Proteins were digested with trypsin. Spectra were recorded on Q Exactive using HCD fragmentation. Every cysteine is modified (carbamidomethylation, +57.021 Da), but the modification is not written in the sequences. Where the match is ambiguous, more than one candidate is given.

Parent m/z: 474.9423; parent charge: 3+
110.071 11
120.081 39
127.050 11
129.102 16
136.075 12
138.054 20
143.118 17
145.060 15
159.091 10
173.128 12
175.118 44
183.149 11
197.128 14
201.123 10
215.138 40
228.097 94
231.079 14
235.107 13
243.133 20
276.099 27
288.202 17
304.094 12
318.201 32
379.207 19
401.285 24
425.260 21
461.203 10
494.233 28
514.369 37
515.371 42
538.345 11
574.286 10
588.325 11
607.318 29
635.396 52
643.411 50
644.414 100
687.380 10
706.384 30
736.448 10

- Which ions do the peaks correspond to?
  y(1) 175.118, y(3) 425.260, y(4) 538.345, y(5) 635.396, y(5)²⁺ 318.201, y(6) 736.448, b(4) 461.203, b(5) 574.286, b(6) 687.380, imm(H) 110.071

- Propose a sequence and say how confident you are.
  #1 AM[Oxidation]ELILTPIIHR (very strong, 98%)